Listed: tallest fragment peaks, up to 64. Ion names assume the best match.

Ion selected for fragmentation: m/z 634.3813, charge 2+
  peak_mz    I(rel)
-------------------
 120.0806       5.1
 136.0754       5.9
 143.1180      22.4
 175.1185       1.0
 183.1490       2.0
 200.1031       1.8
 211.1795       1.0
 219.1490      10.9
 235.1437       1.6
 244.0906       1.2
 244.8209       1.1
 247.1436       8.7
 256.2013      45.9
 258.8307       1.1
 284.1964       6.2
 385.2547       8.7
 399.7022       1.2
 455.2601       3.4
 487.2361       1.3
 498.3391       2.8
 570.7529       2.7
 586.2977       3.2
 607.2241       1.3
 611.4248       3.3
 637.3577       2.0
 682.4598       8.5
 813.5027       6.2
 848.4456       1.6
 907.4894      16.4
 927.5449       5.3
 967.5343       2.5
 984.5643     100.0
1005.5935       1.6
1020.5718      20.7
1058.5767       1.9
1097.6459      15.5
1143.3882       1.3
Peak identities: 175.1185 is y1; 385.2547 is y3; 498.3391 is y4; 611.4248 is y5; 682.4598 is y6; 813.5027 is y7; 927.5449 is y8; 984.5643 is y9; 1097.6459 is y10; 284.1964 is b2; 455.2601 is b4; 586.2977 is b5; 967.5343 is y9-NH3; 143.1180 is a1; 256.2013 is a2
Interpretation: [+57.0215]-LIGNMALLPIR
Probability: 0.80
Could also be: something unlisted [0.20]

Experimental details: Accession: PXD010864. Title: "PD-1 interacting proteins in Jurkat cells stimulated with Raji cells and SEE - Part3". Biological source: Homo sapiens. Recorded for this sample: strain: Jurkat T cells with Raji B cells; material: cell lysate; extract: Strep-Tactin affinity purification of PD-1 complexes. Digest: trypsin. The instrument in this experiment was Orbitrap Fusion Lumos. The peak lists were processed by MaxQuant, which moves fragments of known charge to their 1+ m/z.